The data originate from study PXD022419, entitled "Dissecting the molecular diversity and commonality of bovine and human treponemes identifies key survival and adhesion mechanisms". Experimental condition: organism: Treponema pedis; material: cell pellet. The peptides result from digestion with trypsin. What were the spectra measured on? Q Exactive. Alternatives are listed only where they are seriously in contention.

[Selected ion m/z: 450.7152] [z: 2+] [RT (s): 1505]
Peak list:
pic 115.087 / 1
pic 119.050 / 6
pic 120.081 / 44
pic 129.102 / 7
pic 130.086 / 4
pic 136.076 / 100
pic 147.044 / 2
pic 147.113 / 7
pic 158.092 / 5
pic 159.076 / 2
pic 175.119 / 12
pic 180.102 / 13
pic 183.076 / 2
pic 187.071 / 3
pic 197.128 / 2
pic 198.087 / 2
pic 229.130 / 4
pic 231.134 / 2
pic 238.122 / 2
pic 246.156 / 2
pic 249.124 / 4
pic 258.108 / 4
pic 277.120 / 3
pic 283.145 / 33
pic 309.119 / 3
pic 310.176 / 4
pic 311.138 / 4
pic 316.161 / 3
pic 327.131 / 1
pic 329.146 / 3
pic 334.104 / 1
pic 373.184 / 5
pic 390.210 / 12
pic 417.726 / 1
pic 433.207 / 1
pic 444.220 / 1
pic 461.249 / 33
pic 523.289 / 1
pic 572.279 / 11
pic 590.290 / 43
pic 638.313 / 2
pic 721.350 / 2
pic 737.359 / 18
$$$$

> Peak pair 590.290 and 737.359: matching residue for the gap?
The match is phenylalanine (F): gap 147.069, residue mass 147.068.

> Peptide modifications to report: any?
No, none.

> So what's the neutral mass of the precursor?
It is 899.416 Da, since (m/z − 1.00728) × 2 gives that value.

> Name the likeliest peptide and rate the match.
YFEAGSAR
Assignment confidence: 0.99

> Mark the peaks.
[(136.076, "immonium Y"), (120.081, "immonium F"), (590.290, "y6"), (461.249, "y5"), (283.145, "a2"), (737.359, "y7"), (390.210, "y4"), (175.119, "y1"), (572.279, "y6-H2O"), (373.184, "y4-NH3"), (158.092, "y1-NH3"), (258.108, "int(EAG)"), (311.138, "b2"), (229.130, "y2-NH3"), (249.124, "int(FE-CO)"), (277.120, "int(FE)"), (316.161, "y3-NH3"), (159.076, "int(SA)"), (246.156, "y2"), (444.220, "y5-NH3")]

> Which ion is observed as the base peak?
The signal at m/z 136.076 corresponds to immonium Y, namely the immonium ion of tyrosine.